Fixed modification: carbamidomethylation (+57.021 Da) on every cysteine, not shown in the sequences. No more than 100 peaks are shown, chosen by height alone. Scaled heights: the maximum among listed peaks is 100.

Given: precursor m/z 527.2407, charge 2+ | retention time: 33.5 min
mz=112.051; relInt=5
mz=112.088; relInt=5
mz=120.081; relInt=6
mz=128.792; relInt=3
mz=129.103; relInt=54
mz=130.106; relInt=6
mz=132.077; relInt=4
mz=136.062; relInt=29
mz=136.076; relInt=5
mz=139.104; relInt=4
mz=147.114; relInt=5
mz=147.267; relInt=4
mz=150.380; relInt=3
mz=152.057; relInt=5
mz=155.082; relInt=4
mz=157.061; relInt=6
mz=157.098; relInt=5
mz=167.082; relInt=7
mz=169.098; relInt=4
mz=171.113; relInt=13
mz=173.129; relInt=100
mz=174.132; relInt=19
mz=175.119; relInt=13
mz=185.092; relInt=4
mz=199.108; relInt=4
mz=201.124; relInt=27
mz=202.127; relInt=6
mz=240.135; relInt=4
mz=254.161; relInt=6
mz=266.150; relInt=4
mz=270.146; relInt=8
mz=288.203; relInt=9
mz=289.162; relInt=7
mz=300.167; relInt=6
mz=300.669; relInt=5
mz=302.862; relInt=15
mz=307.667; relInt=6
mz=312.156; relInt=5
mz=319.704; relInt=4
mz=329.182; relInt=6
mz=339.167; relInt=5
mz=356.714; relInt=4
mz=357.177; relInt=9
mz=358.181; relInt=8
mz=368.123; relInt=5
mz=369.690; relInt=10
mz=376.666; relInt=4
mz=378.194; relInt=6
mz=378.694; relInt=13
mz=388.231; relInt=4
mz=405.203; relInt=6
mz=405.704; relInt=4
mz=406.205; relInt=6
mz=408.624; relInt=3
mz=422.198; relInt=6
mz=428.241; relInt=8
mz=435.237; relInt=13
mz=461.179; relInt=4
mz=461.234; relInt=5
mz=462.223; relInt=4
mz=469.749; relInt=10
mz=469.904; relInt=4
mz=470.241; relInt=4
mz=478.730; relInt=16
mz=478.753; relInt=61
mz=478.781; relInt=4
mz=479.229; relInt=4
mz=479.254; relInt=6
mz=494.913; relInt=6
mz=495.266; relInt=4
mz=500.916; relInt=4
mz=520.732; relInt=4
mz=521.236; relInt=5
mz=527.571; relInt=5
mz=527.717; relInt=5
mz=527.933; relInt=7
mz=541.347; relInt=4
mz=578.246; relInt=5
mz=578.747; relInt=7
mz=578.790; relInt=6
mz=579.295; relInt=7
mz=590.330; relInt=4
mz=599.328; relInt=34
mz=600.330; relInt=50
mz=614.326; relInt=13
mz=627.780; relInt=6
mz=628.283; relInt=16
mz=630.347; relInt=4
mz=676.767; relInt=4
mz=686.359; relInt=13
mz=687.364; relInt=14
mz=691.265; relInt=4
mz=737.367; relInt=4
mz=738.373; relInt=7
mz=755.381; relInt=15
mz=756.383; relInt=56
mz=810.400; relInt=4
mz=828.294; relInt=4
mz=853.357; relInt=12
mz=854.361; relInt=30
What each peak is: {"175.119": "y1+ +R", "289.162": "y2+ +N", "388.231": "y3+ +V", "599.328": "y5+ +PN", "300.167": "y5++", "686.359": "y6+ +S", "853.357": "y7+ +S(ph)", "201.124": "b2+ +SI", "368.123": "b3+ +S(ph)", "755.381": "y7-H3PO4+", "378.194": "y7-H3PO4++", "270.146": "b3-H3PO4+", "357.177": "b4-H3PO4+", "173.129": "a2+", "112.088": "R-NH3 immonium", "174.132": "a2+ isotope", "202.127": "b2+ isotope"}
Match: SIS(ph)SPNVNR
ID confidence: confident
Formula: C39H69N14O18P
Explained intensity: 28%
Protein match: Kinesin-like protein KIF13B (KIF13B, Q9NQT8)
Taxon: Homo sapiens
Neutral mass: 1052.467 Da
Residues whose order the peaks leave open: S1-I2, P5-N6

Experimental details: This one is from Homo sapiens. Conditions of this sample: material: brain tissue, entorhinal cortex; clinical group: Alzheimer's disease (Braak stage III-IV); extract: Fe(III)-IMAC phosphopeptide enrichment. Proteins were cut into peptides with trypsin. Acquisition details: instrument Q Exactive HF, fragmentation HCD.